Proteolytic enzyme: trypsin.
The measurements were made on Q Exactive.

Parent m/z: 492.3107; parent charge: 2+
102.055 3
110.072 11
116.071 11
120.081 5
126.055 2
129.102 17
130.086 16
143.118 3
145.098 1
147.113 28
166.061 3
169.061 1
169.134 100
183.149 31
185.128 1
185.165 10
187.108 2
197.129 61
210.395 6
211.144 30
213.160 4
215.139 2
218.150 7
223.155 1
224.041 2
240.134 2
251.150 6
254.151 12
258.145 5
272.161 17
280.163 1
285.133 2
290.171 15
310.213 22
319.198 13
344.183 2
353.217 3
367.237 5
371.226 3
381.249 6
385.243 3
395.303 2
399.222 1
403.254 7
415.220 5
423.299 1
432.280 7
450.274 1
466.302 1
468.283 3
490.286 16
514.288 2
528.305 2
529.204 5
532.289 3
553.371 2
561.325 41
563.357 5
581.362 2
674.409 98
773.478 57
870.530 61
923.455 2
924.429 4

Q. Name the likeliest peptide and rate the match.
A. LPVIASLE[Methyl]K 90%

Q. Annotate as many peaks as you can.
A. 169.134 = internal PV-CO; 674.409 = y6; 870.530 = y8; 197.129 = internal PV; 773.478 = y7; 561.325 = y5; 183.149 = a2; 211.144 = b2; 147.113 = y1; 310.213 = b3; 129.102 = y1-H2O; 272.161 = y2-H2O; 490.286 = y4; 130.086 = y1-NH3; 290.171 = y2; 185.165 = internal VI-CO; 403.254 = y3; 381.249 = internal PVIA; 415.220 = internal ASLE[Methyl]; 563.357 = b6-H2O; 213.160 = internal VI; 371.226 = internal VIAS; 468.283 = internal PVIAS; 385.243 = y3-H2O; 581.362 = b6; 344.183 = internal SLE[Methyl]; 553.371 = a6; 395.303 = a4; 423.299 = b4; 185.128 = internal IA